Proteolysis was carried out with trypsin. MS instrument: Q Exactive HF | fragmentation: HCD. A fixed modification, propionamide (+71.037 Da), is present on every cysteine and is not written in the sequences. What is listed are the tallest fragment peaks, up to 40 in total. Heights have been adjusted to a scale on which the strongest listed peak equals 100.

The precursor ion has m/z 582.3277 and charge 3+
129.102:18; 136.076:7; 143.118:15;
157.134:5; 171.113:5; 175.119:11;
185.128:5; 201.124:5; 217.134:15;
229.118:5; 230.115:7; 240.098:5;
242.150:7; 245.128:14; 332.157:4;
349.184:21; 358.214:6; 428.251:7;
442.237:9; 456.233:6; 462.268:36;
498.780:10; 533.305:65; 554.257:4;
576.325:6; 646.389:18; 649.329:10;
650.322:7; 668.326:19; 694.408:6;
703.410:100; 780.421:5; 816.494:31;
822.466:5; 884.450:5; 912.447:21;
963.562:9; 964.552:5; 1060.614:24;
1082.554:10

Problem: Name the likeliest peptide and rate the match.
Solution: QEGEKLPFLGLALSSR, 99%

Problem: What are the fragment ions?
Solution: y7+ (703.410) | y5+ (533.305) | y4+ (462.268) | y8+ (816.494) | y10+ (1060.614) | b8-NH3+ (912.447) | y3+ (349.184) | b6-NH3+ (668.326) | y6+ (646.389) | internal-LG-CO (143.118) | internal-PF-CO (217.134) | internal-PF (245.128) | y1+ (175.119) | b10-NH3+ (1082.554) | y9+ (963.562) | a2+ (230.115) | internal-GLA (242.150) | internal-GEKL (428.251) | b8-H2O++ (456.233) | internal-LPF (358.214) | precursor-H2O+++ (576.325) | internal-LG (171.113) | internal-LS (201.124) | internal-LA-CO (157.134) | internal-LA (185.128) | b2-H2O+ (240.098) | b5-H2O+ (554.257) | y3-NH3+ (332.157)

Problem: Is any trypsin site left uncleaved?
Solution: It contains 1, located after K5.